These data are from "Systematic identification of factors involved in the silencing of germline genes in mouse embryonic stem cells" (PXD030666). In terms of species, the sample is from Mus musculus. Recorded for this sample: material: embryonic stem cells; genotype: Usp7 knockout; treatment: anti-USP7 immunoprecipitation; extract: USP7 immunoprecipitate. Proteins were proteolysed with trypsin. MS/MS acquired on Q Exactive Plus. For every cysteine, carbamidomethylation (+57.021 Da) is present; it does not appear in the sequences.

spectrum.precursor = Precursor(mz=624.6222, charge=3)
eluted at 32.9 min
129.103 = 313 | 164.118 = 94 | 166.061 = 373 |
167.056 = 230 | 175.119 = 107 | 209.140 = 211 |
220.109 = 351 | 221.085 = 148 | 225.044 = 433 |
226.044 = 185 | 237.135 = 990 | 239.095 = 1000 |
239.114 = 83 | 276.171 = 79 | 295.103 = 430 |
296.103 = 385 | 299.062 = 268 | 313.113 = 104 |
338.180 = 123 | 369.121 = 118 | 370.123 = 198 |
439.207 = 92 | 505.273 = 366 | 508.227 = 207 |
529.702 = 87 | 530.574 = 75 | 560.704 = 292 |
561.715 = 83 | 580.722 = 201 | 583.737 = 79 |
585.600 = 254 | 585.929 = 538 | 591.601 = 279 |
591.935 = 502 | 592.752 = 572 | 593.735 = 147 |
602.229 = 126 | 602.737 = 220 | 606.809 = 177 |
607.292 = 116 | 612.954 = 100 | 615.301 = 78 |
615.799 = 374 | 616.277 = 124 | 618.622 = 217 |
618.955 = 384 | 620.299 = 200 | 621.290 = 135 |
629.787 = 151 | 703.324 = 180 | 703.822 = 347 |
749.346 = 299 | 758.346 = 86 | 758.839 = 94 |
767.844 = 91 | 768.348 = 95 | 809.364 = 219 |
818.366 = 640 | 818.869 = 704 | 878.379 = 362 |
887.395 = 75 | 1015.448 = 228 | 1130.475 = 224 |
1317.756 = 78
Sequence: VHTEFKDHEEDTTQR 99%
Modifications: none; Theoretical neutral mass: 1870.8446 Da; Error: +0.1 ppm; Explained intensity: 43%; Species: Mus musculus; Observed mass: 1870.845 Da; Stretches of unproven order: T12-Q14
Assigned peaks:
y1	175.119
y4	505.273
y5	620.299
y6	749.346
y7	878.379
y8	1015.448
y8++	508.227
y9	1130.475
y10++	629.787
y11++	703.324
y12++	767.844
y13++	818.366
y14+++	591.601
b2	237.135
b3	338.180
y12-H2O++	758.839
y13-H2O++	809.364
a2	209.140
prec-H2O+++	618.622
prec-NH3+++	618.955
y14+++ isotope	591.935
y12++ isotope	768.348
y13++ isotope	818.869